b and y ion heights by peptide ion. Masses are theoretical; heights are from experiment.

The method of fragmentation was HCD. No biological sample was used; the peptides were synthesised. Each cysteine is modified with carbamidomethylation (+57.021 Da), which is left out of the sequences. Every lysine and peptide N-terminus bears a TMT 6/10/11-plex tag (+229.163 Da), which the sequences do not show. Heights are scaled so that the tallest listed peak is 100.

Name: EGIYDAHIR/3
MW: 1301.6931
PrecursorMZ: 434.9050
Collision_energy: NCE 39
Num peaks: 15
175.119 31 y1
213.135 32 y3(2+)
248.653 11 y4(2+)
288.203 32 y2
306.167 2 y5(2+)
359.213 23 b1
416.234 100 b2
425.262 26 y3
496.299 38 y4
529.318 59 b3
611.326 31 y5
692.382 6 b4
774.389 8 y6
807.409 18 b5
878.446 2 b6

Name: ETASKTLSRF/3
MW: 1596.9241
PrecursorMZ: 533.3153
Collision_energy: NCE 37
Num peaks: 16
166.086 17 y1
359.213 37 b1
409.219 9 y3
460.260 30 b2
488.297 85 b5(2+)
522.303 9 y4
531.298 26 b3
534.324 20 y7(2+)
538.821 100 b6(2+)
569.843 20 y8(2+)
595.363 77 b7(2+)
618.330 9 b4
620.367 76 y9(2+)
623.351 13 y5
638.879 78 b8(2+)
1067.641 7 y7

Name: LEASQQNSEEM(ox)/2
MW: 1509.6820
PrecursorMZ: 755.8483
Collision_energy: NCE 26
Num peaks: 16
166.053 89 y1
295.096 74 y2
343.254 9 b1
424.138 13 y3
472.297 17 b2
511.170 24 y4
543.334 28 b3
625.213 13 y5
630.366 26 b4
753.272 7 y6
758.425 65 b5
886.483 78 b6
1000.526 70 b7
1087.558 46 b8
1216.601 100 b9
1345.643 52 b10

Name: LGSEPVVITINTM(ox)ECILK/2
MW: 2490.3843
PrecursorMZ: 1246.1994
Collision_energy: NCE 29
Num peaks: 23
343.254 16 b1
376.276 63 y1
400.276 11 b2
487.308 16 b3
489.360 32 y2
602.444 11 y3
616.350 100 b4
713.403 5 b5
762.474 16 y4
812.472 37 b6
891.517 5 y5
911.540 58 b7
1024.624 58 b8
1125.672 21 b9
1139.600 11 y7
1253.643 26 y8
1352.799 11 b11
1366.727 11 y9
1453.846 5 b12
1467.775 37 y10
1580.859 21 y11
1679.927 11 y12
1876.048 21 y14

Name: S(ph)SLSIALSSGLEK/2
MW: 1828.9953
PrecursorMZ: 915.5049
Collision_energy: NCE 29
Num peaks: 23
376.276 80 y1
397.169 56 b1
484.201 10 b2
505.318 31 y2
517.308 7 y8(2+)
597.285 40 b3
618.402 11 y3
675.424 33 y4
684.317 7 b4
717.424 5 y12(2+)
762.456 43 y5
797.401 17 b5
849.488 100 y6
868.438 42 b6
962.572 56 y7
981.522 31 b7
1033.609 94 y8
1146.693 28 y9
1233.725 36 y10
1325.692 4 b11
1346.809 10 y11
1433.841 32 y12
1454.734 10 b12

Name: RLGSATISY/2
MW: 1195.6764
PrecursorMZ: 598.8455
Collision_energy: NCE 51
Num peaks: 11
182.081 100 y1
269.113 24 y2
322.208 26 b4(2+)
357.727 13 b5(2+)
386.271 31 b1
408.250 6 b6(2+)
499.355 2 b2
556.377 10 b3
643.409 31 b4
714.446 28 b5
815.494 8 b6

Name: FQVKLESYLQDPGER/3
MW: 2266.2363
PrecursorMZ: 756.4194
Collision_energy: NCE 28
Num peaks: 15
175.119 4 y1
377.239 1 b1
458.236 95 y4
481.315 3 b4(2+)
505.297 1 b2
537.857 3 b5(2+)
602.379 8 b6(2+)
645.895 3 b7(2+)
727.426 6 b8(2+)
783.968 6 b9(2+)
847.998 4 b10(2+)
905.511 100 b11(2+)
946.010 1 y14(2+)
1047.070 1 b14(2+)
1064.501 1 y9

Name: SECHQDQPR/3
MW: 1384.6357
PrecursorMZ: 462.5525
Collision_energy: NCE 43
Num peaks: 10
175.119 78 y1
272.172 51 y2
317.202 33 b1
372.171 16 b4(2+)
400.230 80 y3
446.245 100 b2
515.257 59 y4
606.275 89 b3
643.316 52 y5
743.334 20 b4

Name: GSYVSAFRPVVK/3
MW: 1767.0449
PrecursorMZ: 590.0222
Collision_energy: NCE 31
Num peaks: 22
287.192 3 b1
336.236 15 y4(2+)
374.224 4 b2
376.276 23 y1
414.287 2 y5(2+)
475.344 19 y2
487.821 3 y6(2+)
523.340 3 y7(2+)
537.287 9 b3
549.301 92 b8(2+)
566.856 5 y8(2+)
574.413 5 y3
616.390 6 y9(2+)
636.355 13 b4
647.361 3 b10(2+)
671.465 100 y4
696.896 10 b11(2+)
697.922 9 y10(2+)
723.387 13 b5
741.438 9 y11(2+)
794.425 25 b6
941.493 9 b7

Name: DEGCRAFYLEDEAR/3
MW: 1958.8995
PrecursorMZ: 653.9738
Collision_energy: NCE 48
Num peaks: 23
175.119 100 y1
246.156 98 y2
345.197 46 b1
375.199 55 y3
424.200 16 b5(2+)
459.719 7 b6(2+)
474.240 30 b2
490.226 18 y4
531.261 32 b3
533.253 15 b7(2+)
614.785 17 b8(2+)
619.268 13 y5
671.327 5 b9(2+)
691.292 15 b4
715.330 2 y11(2+)
732.352 13 y6
735.848 3 b10(2+)
793.361 6 b11(2+)
808.362 2 y13(2+)
895.416 14 y7
1042.484 6 y8
1065.499 1 b7
1113.521 5 y9

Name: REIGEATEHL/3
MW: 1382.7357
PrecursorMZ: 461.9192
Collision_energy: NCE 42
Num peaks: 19
132.102 14 y1
193.639 9 b1(2+)
258.161 10 b2(2+)
269.161 26 y2
314.703 2 b3(2+)
343.213 9 b4(2+)
386.271 8 b1
398.203 3 y3
407.735 100 b5(2+)
443.253 45 b6(2+)
493.777 33 b7(2+)
515.314 4 b2
558.298 20 b8(2+)
570.288 2 y5
685.419 3 b4
814.462 17 b5
885.499 8 b6
986.547 4 b7
1115.589 1 b8

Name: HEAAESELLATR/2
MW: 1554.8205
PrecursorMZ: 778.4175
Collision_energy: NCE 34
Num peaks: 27
175.119 63 y1
276.167 8 y2
347.204 17 y3
367.229 100 b1
427.714 7 b6(2+)
460.288 12 y4
492.235 68 b7(2+)
495.267 5 y9(2+)
496.272 76 b2
548.777 50 b8(2+)
567.309 34 b3
573.372 46 y5
605.319 8 b9(2+)
638.346 22 b4
691.362 5 b11(2+)
702.414 7 y6
767.389 36 b5
789.446 43 y7
854.421 8 b6
918.489 24 y8
983.463 56 b7
989.526 36 y9
1060.563 87 y10
1096.547 35 b8
1189.606 92 y11
1209.631 20 b9
1280.668 14 b10